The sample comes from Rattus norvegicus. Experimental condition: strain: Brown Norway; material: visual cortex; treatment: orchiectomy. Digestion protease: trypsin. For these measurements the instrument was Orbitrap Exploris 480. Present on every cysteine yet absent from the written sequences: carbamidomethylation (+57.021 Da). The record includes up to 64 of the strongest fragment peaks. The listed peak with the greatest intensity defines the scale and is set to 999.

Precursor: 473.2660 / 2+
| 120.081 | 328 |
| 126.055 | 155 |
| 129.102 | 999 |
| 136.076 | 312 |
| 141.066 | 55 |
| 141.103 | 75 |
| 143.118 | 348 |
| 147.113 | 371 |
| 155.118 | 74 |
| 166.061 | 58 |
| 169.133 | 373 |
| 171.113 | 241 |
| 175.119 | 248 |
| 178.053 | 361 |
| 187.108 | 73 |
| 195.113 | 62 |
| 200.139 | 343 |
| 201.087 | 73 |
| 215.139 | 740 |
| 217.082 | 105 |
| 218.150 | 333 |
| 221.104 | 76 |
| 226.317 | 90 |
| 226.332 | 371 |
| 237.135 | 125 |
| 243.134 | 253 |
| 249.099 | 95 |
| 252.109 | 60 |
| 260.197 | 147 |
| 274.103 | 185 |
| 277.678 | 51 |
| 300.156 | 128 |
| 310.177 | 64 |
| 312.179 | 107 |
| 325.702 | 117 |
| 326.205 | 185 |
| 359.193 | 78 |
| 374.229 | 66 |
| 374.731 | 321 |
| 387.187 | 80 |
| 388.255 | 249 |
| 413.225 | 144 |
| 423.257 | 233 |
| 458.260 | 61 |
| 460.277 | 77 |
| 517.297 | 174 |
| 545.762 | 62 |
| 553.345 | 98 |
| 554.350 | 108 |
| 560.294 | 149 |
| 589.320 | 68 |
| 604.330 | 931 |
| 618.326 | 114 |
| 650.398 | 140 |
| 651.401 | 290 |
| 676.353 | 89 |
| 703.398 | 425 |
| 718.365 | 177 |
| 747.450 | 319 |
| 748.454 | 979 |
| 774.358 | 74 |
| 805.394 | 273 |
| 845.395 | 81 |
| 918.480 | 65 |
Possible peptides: {"ELVSEGIAK": "99%"}
Mods: none
Chemical formula: C41H72N10O15
Theoretical neutral mass: 944.5179 Da
Matched intensity: 38%
Cleavages seen: 6 of 8
Taxon: Rattus norvegicus
Neutral mass: 944.517 Da
Peak identities: 129.102 is y1-H2O, 604.330 is y6, 215.139 is a2, 703.398 is y7, 147.113 is y1, 200.139 is y2-H2O, 218.150 is y2, 243.134 is b2, 388.255 is y4, 274.103 is int SEG, 517.297 is y5, 300.156 is int EGI, 387.187 is int SEGI